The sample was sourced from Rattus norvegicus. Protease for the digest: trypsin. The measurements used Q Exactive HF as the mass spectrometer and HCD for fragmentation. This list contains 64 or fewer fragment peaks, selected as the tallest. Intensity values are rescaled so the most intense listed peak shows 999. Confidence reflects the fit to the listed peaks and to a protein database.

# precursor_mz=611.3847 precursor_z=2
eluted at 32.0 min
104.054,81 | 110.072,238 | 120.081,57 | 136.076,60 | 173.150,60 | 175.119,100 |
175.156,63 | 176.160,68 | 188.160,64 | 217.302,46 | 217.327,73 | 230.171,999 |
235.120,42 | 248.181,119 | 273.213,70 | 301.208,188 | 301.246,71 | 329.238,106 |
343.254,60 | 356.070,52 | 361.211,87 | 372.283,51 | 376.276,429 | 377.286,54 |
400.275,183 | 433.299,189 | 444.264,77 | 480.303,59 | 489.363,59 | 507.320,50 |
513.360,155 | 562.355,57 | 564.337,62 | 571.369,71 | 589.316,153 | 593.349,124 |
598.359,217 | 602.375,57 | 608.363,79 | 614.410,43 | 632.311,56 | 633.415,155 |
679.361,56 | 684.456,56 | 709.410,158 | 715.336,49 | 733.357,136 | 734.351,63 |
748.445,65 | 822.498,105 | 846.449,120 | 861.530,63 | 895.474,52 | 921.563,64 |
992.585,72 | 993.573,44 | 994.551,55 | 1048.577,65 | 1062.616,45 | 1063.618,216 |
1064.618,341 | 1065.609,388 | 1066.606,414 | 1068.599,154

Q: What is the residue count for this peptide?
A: A total of 7 residues.

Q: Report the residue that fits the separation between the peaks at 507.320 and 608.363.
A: The gap is 101.043, which matches threonine (T), residue mass 101.048.

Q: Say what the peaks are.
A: imm. M 104.054, whole tag 230.171, a1+ 273.213, b1+ 301.208, a2+ 372.283, y1+ 376.276, b2+ 400.275, y2+ 507.320, b3+ 513.360, p-H2O++ 602.375, y3+ 608.363, b4+ 614.410, y4+ 709.410, y5+ 822.498, y6+ 921.563

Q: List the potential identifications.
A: [+229.1629]-AVITTMK[+229.1629]
How sure: 0.99
Other candidates: none